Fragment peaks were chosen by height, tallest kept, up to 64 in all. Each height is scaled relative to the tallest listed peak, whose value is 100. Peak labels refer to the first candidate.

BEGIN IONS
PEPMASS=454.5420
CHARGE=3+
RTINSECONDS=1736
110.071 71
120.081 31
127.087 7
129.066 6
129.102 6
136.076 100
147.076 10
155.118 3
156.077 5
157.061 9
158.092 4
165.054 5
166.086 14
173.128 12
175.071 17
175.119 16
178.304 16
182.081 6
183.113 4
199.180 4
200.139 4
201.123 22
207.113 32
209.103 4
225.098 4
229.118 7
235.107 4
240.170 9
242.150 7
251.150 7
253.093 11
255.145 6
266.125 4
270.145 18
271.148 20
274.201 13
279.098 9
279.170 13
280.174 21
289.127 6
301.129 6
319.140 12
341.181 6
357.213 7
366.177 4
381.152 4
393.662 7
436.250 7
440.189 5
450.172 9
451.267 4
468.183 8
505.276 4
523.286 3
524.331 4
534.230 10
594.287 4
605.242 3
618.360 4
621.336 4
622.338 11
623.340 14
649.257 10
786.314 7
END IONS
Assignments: 182.081 is y1 +Y, 319.140 is y2 +H, 534.230 is y5 +AGS, 649.257 is y6 +D, 786.314 is y7 +H, 393.662 is y7(2+), 235.107 is b2 +AY, 301.129 is y2-H2O, 207.113 is a2, 366.177 is LHD internal, 381.152 is HDAG internal, 110.071 is immonium H, 136.076 is immonium Y
Ranking:
- AYDLLHDAGSHY (0.90)
PTMs: none | Calculated monoisotopic mass: 1360.6048 Da | Precursor error: -0.4 ppm | Matched intensity: 38% | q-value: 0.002 | Neutral mass: 1360.604 Da | Order not shown by the fragments: A1-Y2, D3-L5, A8-S10

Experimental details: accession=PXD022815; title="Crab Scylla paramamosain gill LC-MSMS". The origin of the sample is Scylla paramamosain. Digestion protease: trypsin. Note that the data were acquired on Orbitrap Fusion Lumos with HCD fragmentation.